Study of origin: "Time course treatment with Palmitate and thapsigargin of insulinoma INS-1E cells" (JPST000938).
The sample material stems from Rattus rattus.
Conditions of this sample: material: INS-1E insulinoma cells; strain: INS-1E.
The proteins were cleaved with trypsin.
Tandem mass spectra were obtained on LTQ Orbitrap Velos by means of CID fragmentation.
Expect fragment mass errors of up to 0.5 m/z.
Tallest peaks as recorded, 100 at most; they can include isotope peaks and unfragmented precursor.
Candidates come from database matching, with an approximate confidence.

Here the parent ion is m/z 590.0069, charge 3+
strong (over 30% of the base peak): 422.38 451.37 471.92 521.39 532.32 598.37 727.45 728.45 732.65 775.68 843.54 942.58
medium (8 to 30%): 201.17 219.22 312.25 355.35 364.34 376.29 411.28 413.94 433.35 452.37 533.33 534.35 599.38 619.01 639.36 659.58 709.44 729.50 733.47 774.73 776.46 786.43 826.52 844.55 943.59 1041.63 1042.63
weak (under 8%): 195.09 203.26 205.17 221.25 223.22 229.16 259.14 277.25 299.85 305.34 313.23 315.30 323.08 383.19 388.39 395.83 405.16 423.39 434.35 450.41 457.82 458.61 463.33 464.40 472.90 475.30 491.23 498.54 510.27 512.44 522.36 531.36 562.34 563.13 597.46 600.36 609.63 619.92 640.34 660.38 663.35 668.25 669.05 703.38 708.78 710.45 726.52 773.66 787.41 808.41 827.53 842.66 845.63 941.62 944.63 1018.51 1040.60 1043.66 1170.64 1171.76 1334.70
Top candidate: [+304.2054]-QVPVDVVEM[+15.9949]K[+304.2054]
Confidence in the match: 0.99
Also possible: none
PTMs: an iTRAQ 8-plex tag on the N-terminus, oxidation on M9 and an iTRAQ 8-plex tag on K10 | Elemental formula: C64[13C]14H134N18[15N]2O23S | Theoretical neutral mass: 1767.0062 Da | Explained intensity: 59% | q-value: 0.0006 | Source protein: Eukaryotic translation initiation factor 3 subunit B (Eif3b, Q4G061) | Residues: 536-545 | Observed mass: 1766.999 Da | Stretches of unproven order: P3-V4
Annotation: 364.34 (y3^2), 422.38 (b5^2), 433.35 (b1), 451.37 (y1), 452.37 (y1 M+1), 471.92 (b6^2), 532.32 (b2), 533.33 (b2 M+1), 598.37 (y2), 599.38 (y2 M+1), 619.01 (y8^2), 659.58 (b9^2 or y9-H2O^2), 709.44 (y3-H2O), 727.45 (y3), 826.52 (y4), 827.53 (y4 M+1), 843.54 (b5), 844.55 (b5 M+1), 942.58 (b6), 943.59 (b6 M+1), 1040.60 (y6), 1041.63 (b7), 1042.63 (b7 M+1), 1170.64 (b8), 1171.76 (b8 M+1)